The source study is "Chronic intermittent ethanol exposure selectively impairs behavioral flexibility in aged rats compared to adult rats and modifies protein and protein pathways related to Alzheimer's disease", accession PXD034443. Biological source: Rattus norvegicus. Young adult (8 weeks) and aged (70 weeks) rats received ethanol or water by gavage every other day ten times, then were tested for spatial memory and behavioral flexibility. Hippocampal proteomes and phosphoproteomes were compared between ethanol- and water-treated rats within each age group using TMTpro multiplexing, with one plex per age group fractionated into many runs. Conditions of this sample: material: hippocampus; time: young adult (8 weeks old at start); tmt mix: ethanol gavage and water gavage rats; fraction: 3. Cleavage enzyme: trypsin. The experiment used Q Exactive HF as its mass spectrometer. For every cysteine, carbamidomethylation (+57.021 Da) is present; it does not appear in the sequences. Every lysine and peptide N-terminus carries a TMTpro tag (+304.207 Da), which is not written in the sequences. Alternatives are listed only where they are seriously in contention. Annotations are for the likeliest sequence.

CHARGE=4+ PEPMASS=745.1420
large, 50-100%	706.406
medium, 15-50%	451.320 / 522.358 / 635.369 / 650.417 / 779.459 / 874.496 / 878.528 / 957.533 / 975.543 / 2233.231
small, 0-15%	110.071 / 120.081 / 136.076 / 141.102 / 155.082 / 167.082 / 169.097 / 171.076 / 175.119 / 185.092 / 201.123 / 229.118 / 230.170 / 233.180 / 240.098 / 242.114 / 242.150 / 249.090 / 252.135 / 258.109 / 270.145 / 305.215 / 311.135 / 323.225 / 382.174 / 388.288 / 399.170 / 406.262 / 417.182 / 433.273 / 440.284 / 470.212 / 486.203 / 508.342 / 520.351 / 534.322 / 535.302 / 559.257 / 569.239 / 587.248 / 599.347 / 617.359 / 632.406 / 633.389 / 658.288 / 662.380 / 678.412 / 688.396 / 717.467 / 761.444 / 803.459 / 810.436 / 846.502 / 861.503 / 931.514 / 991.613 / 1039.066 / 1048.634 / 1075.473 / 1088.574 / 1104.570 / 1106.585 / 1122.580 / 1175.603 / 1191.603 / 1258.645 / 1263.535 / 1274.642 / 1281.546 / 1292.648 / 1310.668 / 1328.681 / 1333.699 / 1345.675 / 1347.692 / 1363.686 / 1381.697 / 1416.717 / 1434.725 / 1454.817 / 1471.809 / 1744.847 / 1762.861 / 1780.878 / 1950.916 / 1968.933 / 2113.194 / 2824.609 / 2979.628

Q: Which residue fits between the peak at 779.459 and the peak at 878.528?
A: The match is valine (V): gap 99.069, residue mass 99.068.

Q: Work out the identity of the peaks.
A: y1 +K 451.32, y2 +A 522.36, y3 +Q 650.42, y4 +E 779.46, y5 +V 878.53, y6 +L 991.61, y7 +G 1048.63, b1 +Q 433.27, b2 +T 534.32, b3 +T 635.37, b4 +A 706.41, b5 +P 803.46, b6 +A 874.50, b7 +T 975.54, b8 +M(ox) 1122.58, b10 +ST 1310.67, b11 +A 1381.70, y3-H2O 632.41, y3-NH3 633.39, y4-H2O 761.44, y5-NH3 861.50, b3-H2O 617.36, b4-H2O 688.40, b7-H2O 957.53, b8-H2O 1104.57, b9-H2O 1191.60, b10-H2O 1292.65, b11-H2O 1363.69, b12-H2O 1434.73, b16-H2O 1780.88, b18-H2O 1968.93, a4 678.41, a6 846.50, int(AP-CO) 141.10, int(AP) 169.10, int(VE-CO) 201.12, int(VE) 229.12, int(EQ-H2O) 240.10, int(TM(ox)) 249.09, int(TAP-H2O) 252.14, int(EQ) 258.11, int(TAP) 270.15, int(PATM(ox)) 417.18, cleaved tag 305.22

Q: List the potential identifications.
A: QTTAPATM(ox)STAASGTTMGLVEQAK (confidence 99%)